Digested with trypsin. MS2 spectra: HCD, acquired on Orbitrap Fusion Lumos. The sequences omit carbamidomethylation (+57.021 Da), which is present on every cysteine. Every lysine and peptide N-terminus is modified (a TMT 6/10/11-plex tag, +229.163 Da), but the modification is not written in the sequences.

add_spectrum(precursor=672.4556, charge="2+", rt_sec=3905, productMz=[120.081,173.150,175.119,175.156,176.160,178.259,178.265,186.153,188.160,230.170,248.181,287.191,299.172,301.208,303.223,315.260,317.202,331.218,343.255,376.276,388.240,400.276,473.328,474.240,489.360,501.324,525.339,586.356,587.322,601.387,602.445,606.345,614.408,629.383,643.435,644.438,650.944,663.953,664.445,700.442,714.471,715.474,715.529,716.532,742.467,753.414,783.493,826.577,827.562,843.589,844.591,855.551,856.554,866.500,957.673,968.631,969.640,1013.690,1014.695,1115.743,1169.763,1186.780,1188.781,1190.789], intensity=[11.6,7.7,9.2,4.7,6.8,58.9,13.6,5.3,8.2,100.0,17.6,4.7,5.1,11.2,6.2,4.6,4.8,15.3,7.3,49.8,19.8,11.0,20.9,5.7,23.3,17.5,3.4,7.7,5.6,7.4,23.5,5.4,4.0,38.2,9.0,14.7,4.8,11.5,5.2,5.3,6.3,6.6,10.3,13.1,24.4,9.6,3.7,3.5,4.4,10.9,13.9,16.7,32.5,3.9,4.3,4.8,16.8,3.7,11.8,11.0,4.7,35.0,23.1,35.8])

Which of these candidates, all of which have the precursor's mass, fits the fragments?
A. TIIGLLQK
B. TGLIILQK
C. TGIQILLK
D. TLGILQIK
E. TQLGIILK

Selected: C, TGIQILLK.

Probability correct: 99%
Annotation:
mz,ion
376.276,y1
489.360,y2
602.445,y3
715.529,y4
843.589,y5
1013.690,y7
331.218,b1
388.240,b2
501.324,b3
629.383,b4
742.467,b5
855.551,b6
968.631,b7
303.223,a1
473.328,a3
601.387,a4
714.471,a5
827.562,a6
299.172,int GIQ
230.170,whole tag